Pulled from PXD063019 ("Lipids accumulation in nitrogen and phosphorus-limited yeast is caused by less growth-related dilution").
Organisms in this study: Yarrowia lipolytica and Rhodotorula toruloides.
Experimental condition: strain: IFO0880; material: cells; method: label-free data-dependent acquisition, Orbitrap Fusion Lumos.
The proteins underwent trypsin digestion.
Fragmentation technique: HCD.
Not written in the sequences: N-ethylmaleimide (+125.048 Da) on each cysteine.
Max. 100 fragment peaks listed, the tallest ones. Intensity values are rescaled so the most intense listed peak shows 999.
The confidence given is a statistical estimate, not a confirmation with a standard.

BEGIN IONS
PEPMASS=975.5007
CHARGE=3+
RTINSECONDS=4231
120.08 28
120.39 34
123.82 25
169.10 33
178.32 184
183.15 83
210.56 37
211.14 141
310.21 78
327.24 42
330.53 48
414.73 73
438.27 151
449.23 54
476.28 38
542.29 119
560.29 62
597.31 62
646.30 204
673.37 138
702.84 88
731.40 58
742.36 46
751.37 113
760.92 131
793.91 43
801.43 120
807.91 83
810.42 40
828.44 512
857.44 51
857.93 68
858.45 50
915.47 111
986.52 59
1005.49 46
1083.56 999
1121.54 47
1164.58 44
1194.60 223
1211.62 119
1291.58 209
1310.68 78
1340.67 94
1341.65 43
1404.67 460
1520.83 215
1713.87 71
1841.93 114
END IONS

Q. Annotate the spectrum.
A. 476.28 is y(4); 731.40 is y(7); 828.44 is y(8); 414.73 is y(8)^2+; 915.47 is y(9); 986.52 is y(10); 1083.56 is y(11); 542.29 is y(11)^2+; 1211.62 is y(12); 1310.68 is y(13); 1520.83 is y(15); 760.92 is y(15)^2+; 560.29 is b(6); 673.37 is b(7); 801.43 is b(9); 858.45 is b(10); 1005.49 is b(11); 1291.58 is b(14); 646.30 is b(14)^2+; 1404.67 is b(15); 702.84 is b(15)^2+; 751.37 is b(16)^2+; 807.91 is b(17)^2+; 1713.87 is b(18); 857.44 is b(18)^2+; 1841.93 is b(19); 449.23 is y(9)-H2O^2+; 1194.60 is y(12)-NH3; 597.31 is y(12)-H2O^2+; 1340.67 is y(28)-NH3^2+; 742.36 is b(16)-H2O^2+; 169.10 is internal PA; 183.15 is internal LP-CO; 211.14 is internal LP; 310.21 is internal PLV; 438.27 is internal PLVQ; 120.08 is imm(F); 857.93 is b(18)^2+ 13C

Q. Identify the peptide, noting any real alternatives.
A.
1. RAGGAFLGAGM[Oxidation]GNDLPLVQPASPPTGLESK (almost certain, 99%)

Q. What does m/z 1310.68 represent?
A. The signal at m/z 1310.68 is annotated y(13): the last 13 residues (VQPASPPTGLESK), charge 1+.

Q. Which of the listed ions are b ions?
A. b6, b7, b9, b10, b11, b14, b15, b16, b17, b18 and b19.

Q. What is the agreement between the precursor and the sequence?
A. Computed m/z 975.5027, giving -2.0 ppm error.